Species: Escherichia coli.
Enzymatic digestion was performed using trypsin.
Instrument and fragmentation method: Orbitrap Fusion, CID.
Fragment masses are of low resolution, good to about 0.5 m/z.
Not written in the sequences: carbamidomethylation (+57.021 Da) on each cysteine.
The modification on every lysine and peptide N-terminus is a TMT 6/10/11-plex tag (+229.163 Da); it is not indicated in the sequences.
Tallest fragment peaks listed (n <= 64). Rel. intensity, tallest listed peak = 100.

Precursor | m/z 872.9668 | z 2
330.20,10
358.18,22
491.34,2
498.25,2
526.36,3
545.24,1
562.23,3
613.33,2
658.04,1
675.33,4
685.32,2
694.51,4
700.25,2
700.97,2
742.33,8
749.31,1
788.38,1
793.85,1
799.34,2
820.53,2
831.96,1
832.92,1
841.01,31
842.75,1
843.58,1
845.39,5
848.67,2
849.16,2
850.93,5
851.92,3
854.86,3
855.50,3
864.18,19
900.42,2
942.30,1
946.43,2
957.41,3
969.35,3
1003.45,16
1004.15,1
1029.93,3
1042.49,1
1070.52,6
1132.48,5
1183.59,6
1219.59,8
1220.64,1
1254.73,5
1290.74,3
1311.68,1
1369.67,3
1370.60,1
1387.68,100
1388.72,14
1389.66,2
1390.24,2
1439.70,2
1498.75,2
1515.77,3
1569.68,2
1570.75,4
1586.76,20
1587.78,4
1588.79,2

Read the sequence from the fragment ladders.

Neutral precursor mass: 1743.919 Da, from m/z 872.9668 at charge 2+.

Here is the y series, read from the C-terminus and starting from water plus a proton (19.018):
y? 562.23: +543.21 = a gap that may be K(+229.16) + W (this step gives no order)
y? 675.33: +113.10 = L/I
y? 845.39: +170.06 = a gap that may be A + V, or G + L/I (this step gives no order)
y? 1003.45: +158.06 = a gap that may be A + S, or G + T (this step gives no order)
y? 1132.48: +129.03 = E
y? 1219.59: +87.11 = S
y? 1290.74: +71.15 = A
y? 1387.68: +96.94 = P
Going from the last y ion to the whole peptide (MH+): 357.25 = Q with the terminal +229.16

b ions in order from the N-terminus, measured from a proton (1.007):
b1 358.18: +357.17 = Q with the terminal +229.16
b3 526.36: +168.18 = a gap that may be A + P (this step gives no order)
b4 613.33: +86.97 = S
b5 742.33: +129.00 = E
b7 900.42: +158.09 = a gap that may be A + S, or G + T (this step gives no order)
b8 957.41: +56.99 = G
b9 1070.52: +113.11 = L/I
b10 1183.59: +113.07 = L/I
b11 1254.73: +71.14 = A
b12 1311.68: +56.95 = G
b? 1439.70: +128.02 = a gap that may be Q, or A + G (this step gives no order)
b? 1570.75: +131.05 = M
What is left from the last b ion to MH+ less water: 156.17 = R

Sequence with mass gaps: QPASE{158.09}GLLAG{128.02}MR. L is written for L/I.

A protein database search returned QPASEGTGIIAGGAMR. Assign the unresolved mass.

158.09 = GT (calculated 158.069)
128.02 = GA (calculated 128.059)
The peptide's calculated mass is 1743.914 Da.

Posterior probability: 0.99
Annotated peaks:
y6 562.23
y7 675.33
y9 845.39
y11 1003.45
y12 1132.48
y13 1219.59
y14 1290.74
y15 1387.68
y15^2+ 694.51
b1 358.18
b3 526.36
b4 613.33
b5 742.33
b7 900.42
b8 957.41
b9 1070.52
b10 1183.59
b11 1254.73
b12 1311.68
b14 1439.70
b15 1570.75
y15-H2O 1369.67
a1 330.20
p-H2O^2+ 864.18
y13 13C 1220.64
y15 13C 1388.72